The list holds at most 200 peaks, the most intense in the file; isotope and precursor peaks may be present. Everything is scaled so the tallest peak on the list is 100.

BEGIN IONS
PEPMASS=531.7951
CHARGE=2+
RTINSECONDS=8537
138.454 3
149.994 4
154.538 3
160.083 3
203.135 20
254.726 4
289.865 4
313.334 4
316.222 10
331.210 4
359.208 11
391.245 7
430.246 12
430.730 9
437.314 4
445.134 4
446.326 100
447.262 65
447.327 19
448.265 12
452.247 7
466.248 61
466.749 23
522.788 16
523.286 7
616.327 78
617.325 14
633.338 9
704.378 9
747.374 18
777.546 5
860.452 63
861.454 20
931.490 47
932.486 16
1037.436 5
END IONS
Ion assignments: 316.222 is y3 +IAL, 447.262 is y4 +M, 633.338 is y5 +W, 704.378 is y6 +A, 359.208 is b3 +KMV, 430.246 is b4 +A, 616.327 is b5 +W, 747.374 is b6 +M, 860.452 is b7 +I, 430.730 is b7^2, 931.490 is b8 +A, 466.248 is b8^2, 331.210 is a3, 522.788 is p-18^2, 448.265 is y4 isotope, 466.749 is b8^2 isotope, 523.286 is p-18^2 isotope, 617.325 is b5 isotope, 861.454 is b7 isotope, 932.486 is b8 isotope
Best match: KMVAWMIAL (confidence 99%)
PTMs: none; Calculated monoisotopic mass: 1061.5766 Da; Measured neutral mass: 1061.576 Da; Order taken from the database: K1-V3

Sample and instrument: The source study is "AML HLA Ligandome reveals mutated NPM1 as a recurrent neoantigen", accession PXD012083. Species sampled: Homo sapiens. Sample details: material: peripheral blood mononuclear cells; clinical group: acute myeloid leukemia; extract: HLA-bound peptides (immunoprecipitation). Digestion protocol: none (no protease). Spectra were acquired by CID fragmentation.